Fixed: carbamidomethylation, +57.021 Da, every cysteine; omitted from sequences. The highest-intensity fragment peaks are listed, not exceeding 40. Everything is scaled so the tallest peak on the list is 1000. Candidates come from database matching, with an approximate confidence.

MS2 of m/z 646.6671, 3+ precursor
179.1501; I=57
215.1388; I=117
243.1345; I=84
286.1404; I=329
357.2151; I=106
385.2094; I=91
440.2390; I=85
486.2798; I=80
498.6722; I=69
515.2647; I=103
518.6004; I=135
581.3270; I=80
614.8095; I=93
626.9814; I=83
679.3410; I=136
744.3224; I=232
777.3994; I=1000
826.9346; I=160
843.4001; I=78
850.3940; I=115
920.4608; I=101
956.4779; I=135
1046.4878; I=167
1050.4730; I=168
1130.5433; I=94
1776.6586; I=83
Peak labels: 440.2390 y4; 744.3224 y7 +GCS; 843.4001 y8 +V; 956.4779 y9 +L; 679.3410 y14(2+); 777.3994 y16(2+) +PV; 826.9346 y17(2+) +V; 286.1404 b3 +VGE; 385.2094 b4 +V; 581.3270 b6 +PV; 357.2151 a4
Sequences that fit:
1. VGEVPVGASSVLVGCSAGHR, probability 0.90
Molecular formula: C81H136N26O27S; Precursor error: +0.3 ppm; Protein match: Molybdopterin synthase catalytic subunit 1 (moaE1, A0A0D8FUN6); Location: 99-118

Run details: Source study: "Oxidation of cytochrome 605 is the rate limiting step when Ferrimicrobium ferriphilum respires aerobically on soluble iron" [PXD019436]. The biological material was derived from Ferrimicrobium acidiphilum DSM 19497. Sample conditions: strain: DSM 19497; material: cells. Digested with trypsin. Fragmentation by HCD; spectra measured on Orbitrap Fusion.